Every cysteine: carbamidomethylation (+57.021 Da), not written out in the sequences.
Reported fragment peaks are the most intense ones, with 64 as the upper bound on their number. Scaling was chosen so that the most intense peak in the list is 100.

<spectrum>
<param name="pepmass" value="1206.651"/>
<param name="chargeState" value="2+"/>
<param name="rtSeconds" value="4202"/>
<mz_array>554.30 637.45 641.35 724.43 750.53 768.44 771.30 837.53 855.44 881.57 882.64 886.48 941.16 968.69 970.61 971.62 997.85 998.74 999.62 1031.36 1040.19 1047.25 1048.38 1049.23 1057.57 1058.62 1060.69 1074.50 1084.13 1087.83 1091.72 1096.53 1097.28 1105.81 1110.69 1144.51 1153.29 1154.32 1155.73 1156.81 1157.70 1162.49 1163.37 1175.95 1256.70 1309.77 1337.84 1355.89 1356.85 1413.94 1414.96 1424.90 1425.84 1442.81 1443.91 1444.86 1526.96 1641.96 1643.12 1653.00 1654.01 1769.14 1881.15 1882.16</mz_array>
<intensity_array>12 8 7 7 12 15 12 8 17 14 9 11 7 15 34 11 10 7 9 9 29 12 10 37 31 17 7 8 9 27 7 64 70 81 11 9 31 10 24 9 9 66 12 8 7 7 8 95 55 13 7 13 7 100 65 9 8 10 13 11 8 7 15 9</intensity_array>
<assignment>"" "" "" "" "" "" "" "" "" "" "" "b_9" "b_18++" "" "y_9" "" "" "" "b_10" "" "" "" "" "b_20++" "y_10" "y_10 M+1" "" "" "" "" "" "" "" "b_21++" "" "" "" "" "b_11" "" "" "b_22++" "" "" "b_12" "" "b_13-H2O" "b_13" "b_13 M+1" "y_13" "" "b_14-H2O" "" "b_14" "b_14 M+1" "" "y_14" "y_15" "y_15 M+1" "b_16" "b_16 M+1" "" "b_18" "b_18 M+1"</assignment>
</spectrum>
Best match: DGISAEVVDLRTVSPLDIDTIIA (prob. 0.99)
Modified residues: none
Intensity explained: 57%
Bond coverage: 12 of 22
Precursor neutral mass: 2411.287 Da

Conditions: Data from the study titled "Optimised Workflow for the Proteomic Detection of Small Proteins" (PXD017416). Organism(s): Bacillus subtilis subsp. subtilis str. 168. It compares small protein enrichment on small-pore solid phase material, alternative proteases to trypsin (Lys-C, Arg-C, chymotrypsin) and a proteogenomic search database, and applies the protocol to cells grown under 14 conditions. Sample conditions: strain: 168 trp+; material: cells (intracellular proteins); extract: Lys-C digest; method: LTQ Orbitrap Elite, CID. Protein cleavage by trypsin. Fragmentation mode: CID. Fragments were measured at unit resolution, so match them within 0.5 m/z.